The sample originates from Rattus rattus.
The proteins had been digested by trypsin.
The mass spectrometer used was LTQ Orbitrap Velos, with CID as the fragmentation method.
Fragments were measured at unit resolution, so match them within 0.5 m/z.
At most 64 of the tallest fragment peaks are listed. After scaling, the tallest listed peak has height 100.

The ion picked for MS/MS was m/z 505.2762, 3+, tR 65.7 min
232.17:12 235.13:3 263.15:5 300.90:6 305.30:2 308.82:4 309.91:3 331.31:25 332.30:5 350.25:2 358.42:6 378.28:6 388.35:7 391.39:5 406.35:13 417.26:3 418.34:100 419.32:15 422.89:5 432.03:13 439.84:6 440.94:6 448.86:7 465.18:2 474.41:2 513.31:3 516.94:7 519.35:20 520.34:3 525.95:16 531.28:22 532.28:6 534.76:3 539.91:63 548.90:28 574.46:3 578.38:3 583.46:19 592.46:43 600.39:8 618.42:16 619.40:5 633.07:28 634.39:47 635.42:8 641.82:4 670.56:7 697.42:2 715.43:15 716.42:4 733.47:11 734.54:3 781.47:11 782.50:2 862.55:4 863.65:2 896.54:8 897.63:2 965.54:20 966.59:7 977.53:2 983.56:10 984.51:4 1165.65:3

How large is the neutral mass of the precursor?
1512.807 Da, the result of (m/z minus 1.00728) times 3.

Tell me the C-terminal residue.
Arginine, R.

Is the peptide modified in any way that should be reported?
Modified: yes (an iTRAQ 8-plex tag on the N-terminus).

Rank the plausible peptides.
* (itraq8)-TIDFDSLSVGR (confidence 99%)

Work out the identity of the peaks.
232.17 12 y2
235.13 3 none
263.15 5 none
300.90 6 none
305.30 2 none
308.82 4 none
309.91 3 none
331.31 25 y3
332.30 5 none
350.25 2 none
358.42 6 none
378.28 6 a1
388.35 7 none
391.39 5 none
406.35 13 b1
417.26 3 none
418.34 100 y4
419.32 15 y4 M+1
422.89 5 none
432.03 13 y8-H2O^2
439.84 6 none
440.94 6 y8^2
448.86 7 b5^2
465.18 2 none
474.41 2 none
513.31 3 none
516.94 7 none
519.35 20 b2
520.34 3 b2 M+1
525.95 16 none
531.28 22 y5
532.28 6 y5 M+1
534.76 3 none
539.91 63 b7-H2O^2
548.90 28 b7^2
574.46 3 none
578.38 3 none
583.46 19 b8-H2O^2
592.46 43 b8^2
600.39 8 y6-H2O
618.42 16 y6
619.40 5 y6 M+1
633.07 28 b9-H2O^2
634.39 47 b3
635.42 8 b3 M+1
641.82 4 none
670.56 7 b10^2
697.42 2 none
715.43 15 y7-H2O
716.42 4 none
733.47 11 y7
734.54 3 y7 M+1
781.47 11 b4
782.50 2 b4 M+1
862.55 4 none
863.65 2 none
896.54 8 b5
897.63 2 b5 M+1
965.54 20 b6-H2O
966.59 7 b6-H2O M+1
977.53 2 y9-H2O
983.56 10 b6
984.51 4 b6 M+1
1165.65 3 b8-H2O

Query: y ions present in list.
y2, y3, y4, y5, y6, y7 and y8.

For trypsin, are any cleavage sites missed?
The peptide contains none.